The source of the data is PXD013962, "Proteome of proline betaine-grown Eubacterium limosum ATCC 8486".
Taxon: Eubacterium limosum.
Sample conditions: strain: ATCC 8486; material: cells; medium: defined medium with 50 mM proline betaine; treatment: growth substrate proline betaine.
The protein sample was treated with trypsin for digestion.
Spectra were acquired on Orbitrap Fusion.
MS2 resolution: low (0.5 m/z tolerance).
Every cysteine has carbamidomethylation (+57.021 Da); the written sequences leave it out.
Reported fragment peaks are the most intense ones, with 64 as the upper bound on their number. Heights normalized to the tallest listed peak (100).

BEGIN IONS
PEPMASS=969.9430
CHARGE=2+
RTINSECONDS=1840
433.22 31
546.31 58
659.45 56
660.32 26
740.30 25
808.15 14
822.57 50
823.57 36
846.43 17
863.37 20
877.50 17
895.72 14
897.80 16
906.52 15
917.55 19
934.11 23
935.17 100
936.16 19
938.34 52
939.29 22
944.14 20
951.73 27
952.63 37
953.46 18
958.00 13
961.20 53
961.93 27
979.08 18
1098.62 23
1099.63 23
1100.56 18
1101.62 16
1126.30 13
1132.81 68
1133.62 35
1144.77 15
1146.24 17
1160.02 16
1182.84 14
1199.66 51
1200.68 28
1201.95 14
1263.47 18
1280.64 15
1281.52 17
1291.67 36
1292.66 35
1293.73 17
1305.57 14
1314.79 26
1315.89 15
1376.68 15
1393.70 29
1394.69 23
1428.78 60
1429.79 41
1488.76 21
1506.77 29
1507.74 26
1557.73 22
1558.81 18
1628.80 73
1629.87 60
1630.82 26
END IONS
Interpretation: YM(+15.99)AENDTEFYIINATK [99%]
Mods: oxidation on M2 | Error: -0.1 ppm | Bond coverage: 10 of 15 | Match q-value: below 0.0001 | From protein: Pyruvate:ferredoxin oxidoreductase (nifJ, A0AAC9W427) | Location: 531-546 | Species: Eubacterium limosum | Measured neutral mass: 1937.871 Da | Residues whose order the peaks leave open: Y1-M2, E8-F9, N13-K16
Fragment annotation: 433.22 [y4], 546.31 [y5], 659.45 [y6], 660.32 [y6+i], 740.30 [b6], 822.57 [y7], 961.20 [precursor-H2O(2+)], 1098.62 [y9], 1199.66 [y10], 1200.68 [y10+i], 1263.47 [b10-NH3], 1280.64 [b10], 1314.79 [y11], 1315.89 [y11+i], 1376.68 [b11-NH3], 1393.70 [b11], 1394.69 [b11+i], 1428.78 [y12], 1429.79 [y12+i], 1488.76 [b12-H2O], 1506.77 [b12], 1507.74 [b12+i], 1557.73 [y13], 1558.81 [y13+i], 1628.80 [y14], 1629.87 [y14+i]